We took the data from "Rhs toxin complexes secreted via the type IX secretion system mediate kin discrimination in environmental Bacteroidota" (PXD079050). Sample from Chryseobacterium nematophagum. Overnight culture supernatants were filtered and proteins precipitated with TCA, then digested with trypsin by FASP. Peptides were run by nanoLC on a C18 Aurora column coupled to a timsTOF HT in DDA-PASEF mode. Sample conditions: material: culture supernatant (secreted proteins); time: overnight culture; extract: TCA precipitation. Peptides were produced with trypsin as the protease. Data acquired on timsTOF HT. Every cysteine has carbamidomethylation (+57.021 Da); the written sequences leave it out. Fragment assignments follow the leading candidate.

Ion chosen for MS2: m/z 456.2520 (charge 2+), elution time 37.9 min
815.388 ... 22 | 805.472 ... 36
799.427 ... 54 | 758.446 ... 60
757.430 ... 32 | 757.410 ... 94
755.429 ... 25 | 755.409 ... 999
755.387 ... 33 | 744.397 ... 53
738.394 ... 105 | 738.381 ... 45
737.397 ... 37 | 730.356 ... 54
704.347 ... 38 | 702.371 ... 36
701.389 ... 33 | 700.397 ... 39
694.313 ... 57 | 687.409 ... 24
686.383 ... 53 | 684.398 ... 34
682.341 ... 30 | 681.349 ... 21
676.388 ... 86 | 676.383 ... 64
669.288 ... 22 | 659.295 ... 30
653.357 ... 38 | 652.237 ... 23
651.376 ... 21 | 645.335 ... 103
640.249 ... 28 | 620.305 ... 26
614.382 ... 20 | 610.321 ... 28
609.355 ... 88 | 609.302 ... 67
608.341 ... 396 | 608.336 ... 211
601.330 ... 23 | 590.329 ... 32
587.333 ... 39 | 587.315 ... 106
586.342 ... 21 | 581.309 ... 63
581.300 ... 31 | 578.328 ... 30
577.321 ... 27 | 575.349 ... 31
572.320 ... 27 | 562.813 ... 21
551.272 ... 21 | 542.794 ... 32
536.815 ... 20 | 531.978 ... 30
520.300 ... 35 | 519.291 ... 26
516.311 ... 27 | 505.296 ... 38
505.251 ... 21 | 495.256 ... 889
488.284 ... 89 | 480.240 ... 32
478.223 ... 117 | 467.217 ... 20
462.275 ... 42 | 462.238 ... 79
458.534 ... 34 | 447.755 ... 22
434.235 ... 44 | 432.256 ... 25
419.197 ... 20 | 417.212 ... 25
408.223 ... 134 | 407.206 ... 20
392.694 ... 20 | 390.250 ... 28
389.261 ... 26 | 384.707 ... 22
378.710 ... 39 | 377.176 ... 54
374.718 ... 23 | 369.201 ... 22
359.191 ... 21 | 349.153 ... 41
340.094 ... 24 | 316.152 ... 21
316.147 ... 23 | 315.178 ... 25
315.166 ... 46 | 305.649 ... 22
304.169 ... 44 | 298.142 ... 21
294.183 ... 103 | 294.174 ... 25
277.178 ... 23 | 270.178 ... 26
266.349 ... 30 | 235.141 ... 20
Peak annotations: {"y2 +FK": 294.183, "y3 +N": 408.223, "y4 +S": 495.256, "y5 +I": 608.341, "y6 +F": 755.409, "b3 +GVF": 304.169, "y5-H2O": 590.329, "y6-H2O": 737.397, "y6-NH3": 738.381, "y6-H2O²⁺": 369.201, "internal ISN": 315.166, "internal SNF": 349.153, "internal FISN": 462.238}
Likeliest peptide: GVFISNFK
Posterior probability: 0.99
Could also be: nothing close
Modified residues: none
Formula: C44H66N10O11
Calculated monoisotopic mass: 910.4913 Da
Explained intensity: 45%
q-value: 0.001